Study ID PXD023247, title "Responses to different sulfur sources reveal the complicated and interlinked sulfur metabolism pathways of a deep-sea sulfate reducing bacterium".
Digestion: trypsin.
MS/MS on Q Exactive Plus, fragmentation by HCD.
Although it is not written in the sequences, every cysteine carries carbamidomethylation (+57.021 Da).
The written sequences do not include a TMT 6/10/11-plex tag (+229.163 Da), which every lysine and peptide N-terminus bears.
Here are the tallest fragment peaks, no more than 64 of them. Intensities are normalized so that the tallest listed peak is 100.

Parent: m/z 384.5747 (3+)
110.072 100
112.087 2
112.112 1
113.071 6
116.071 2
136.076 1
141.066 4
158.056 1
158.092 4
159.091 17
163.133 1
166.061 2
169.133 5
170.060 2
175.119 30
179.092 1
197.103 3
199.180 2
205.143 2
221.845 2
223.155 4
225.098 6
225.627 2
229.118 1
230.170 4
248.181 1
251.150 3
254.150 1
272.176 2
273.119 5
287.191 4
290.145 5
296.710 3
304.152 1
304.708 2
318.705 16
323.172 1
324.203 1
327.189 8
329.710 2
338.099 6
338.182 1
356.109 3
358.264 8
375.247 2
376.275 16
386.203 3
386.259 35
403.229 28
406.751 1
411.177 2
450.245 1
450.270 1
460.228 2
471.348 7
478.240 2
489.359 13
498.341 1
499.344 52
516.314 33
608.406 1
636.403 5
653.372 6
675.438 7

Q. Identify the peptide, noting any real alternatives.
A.
- GVIHILDR - firm

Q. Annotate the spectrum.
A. {"immonium H": 110.072, "immonium R-NH3": 112.087, "y1-NH3": 158.092, "y1": 175.119, "int. IH-CO": 223.155, "int. LD": 229.118, "intact tag": 230.170, "int. IH": 251.150, "y2-NH3": 273.119, "b1": 287.191, "y2": 290.145, "b4++": 318.705, "y5++": 327.189, "a2": 358.264, "b5++": 375.247, "y3-NH3": 386.203, "b2": 386.259, "y3": 403.229, "a3": 471.348, "b3": 499.344, "y4": 516.314, "a4": 608.406, "b4": 636.403, "y5": 653.372}

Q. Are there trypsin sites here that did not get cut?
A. Zero.